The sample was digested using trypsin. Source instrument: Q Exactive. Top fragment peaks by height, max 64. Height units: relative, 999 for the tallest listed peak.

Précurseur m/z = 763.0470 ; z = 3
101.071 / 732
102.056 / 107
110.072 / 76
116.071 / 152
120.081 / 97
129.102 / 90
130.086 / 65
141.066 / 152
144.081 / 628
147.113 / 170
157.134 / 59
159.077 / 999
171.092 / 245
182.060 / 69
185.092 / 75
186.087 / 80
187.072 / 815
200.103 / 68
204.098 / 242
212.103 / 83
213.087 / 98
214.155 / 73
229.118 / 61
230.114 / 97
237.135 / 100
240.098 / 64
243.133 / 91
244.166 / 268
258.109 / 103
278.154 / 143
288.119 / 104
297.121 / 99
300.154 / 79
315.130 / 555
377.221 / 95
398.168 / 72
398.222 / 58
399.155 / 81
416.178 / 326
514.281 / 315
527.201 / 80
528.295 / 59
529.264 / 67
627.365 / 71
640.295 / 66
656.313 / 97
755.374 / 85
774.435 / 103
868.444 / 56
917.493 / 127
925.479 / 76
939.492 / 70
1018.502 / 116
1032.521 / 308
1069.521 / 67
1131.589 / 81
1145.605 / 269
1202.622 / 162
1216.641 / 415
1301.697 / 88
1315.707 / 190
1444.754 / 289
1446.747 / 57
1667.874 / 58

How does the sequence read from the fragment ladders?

The precursor sits at m/z 763.0470 with charge 3+, so the neutral mass is 2286.119 Da.

y fragments, read from the C-terminus, starting with one water and one proton (19.018):
y1 147.113: +128.095 = K
y2 278.154: +131.041 = M
y3 377.221: +99.067 = V
y4 514.281: +137.060 = H
y5 627.365: +113.084 = L/I
y6 774.435: +147.070 = F
y7 917.493: +143.058 = E(+14.02)
y8 1032.521: +115.028 = D
y9 1145.605: +113.084 = L/I
y10 1216.641: +71.036 = A
y11 1315.707: +99.066 = V
y12 1444.754: +129.047 = E
Taking the last y ion from MH+ leaves 842.37 = residues left unassigned

Beginning at a proton (1.007), read the b ions from the N-terminus:
b(n) 187.072: +186.065 = a gap, perhaps W, or A + D, or E + G
b(n) 315.130: +128.058 = Q
b(n) 416.178: +101.048 = T

From b 416.178, y 1444.754 and the neutral mass: 427.20 = residues left unassigned

The steps fix [186.065 Da]QT[427.20 Da]EVALDE(me)FLHVMK, where a mass stands for residues that they leave open. Leu and Ile weigh the same, so both are written L.

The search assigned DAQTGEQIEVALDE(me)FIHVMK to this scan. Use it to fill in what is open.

186.065: DA, 186.064 by calculation
427.20: GEQI, 427.207 by calculation
The peptide's calculated mass is 2286.120 Da.

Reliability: 0.90
Fragment matches:
147.113 y1+ +K
278.154 y2+ +M
377.221 y3+ +V
514.281 y4+ +H
627.365 y5+ +I
774.435 y6+ +F
917.493 y7+ +E(me)
1032.521 y8+ +D
1145.605 y9+ +L
1216.641 y10+ +A
1315.707 y11+ +V
1444.754 y12+ +E
187.072 b2+ +DA
315.130 b3+ +Q
416.178 b4+ +T
129.102 y1-H2O+
130.086 y1-NH3+
1667.874 y14-H2O+
297.121 b3-H2O+
398.168 b4-H2O+
399.155 b4-NH3+
159.077 a2+
200.103 internal-AQ
212.103 internal-QT-H2O
229.118 internal-EV
230.114 internal-QT
237.135 internal-HV
240.098 internal-EQ-H2O
243.133 internal-IE
258.109 internal-EQ
288.119 internal-TGE
300.154 internal-EVA
398.222 internal-FIH
101.071 Imm-Q
102.056 Imm-E
110.072 Imm-H
120.081 Imm-F